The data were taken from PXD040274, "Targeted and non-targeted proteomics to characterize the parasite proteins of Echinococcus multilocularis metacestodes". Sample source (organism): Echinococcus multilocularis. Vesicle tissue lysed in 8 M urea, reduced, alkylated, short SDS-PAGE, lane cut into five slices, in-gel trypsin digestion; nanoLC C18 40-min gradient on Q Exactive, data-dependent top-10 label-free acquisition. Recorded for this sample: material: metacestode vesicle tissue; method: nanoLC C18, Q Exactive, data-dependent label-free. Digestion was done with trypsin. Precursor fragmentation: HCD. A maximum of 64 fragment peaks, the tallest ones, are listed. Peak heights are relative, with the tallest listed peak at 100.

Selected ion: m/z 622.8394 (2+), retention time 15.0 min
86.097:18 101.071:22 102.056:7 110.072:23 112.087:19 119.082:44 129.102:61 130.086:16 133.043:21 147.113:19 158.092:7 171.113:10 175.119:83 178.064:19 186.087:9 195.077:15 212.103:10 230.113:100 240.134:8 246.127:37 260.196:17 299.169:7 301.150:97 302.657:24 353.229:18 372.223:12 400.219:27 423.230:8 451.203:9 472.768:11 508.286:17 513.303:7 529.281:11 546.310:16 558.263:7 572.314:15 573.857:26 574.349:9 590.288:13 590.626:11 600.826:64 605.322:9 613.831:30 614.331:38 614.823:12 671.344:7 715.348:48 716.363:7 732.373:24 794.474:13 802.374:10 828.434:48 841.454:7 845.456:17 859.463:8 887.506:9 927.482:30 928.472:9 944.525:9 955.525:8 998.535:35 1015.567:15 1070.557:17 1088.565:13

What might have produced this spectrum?
  TQAVLGEQSRR, 99%

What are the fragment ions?
230.113 b2; 301.150 b3; 175.119 y1; 715.348 y6-17; 828.434 y7-17; 614.331 precursor-17^2+; 998.535 y9-17; 613.831 precursor-18^2+; 400.219 b4; 732.373 y6; 101.071 immonium Q; 112.087 immonium R-17; 86.097 immonium L/I; 1070.557 b10; 508.286 y9^2+; 845.456 y7; 546.310 y4; 572.314 y10^2+; 1015.567 y9; 372.223 a4; 472.768 y8^2+; 529.281 y4-17; 171.113 int. AV; 212.103 b2-18; 944.525 y8; 423.230 y7^2+; 102.056 immonium E; 299.169 int. QAV; 513.303 b5; 158.092 y1-17

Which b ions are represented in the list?
b2, b3, b4, b5 and b10.

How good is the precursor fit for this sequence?
The theoretical value, m/z 622.8389, yields a relative error of +0.8 ppm.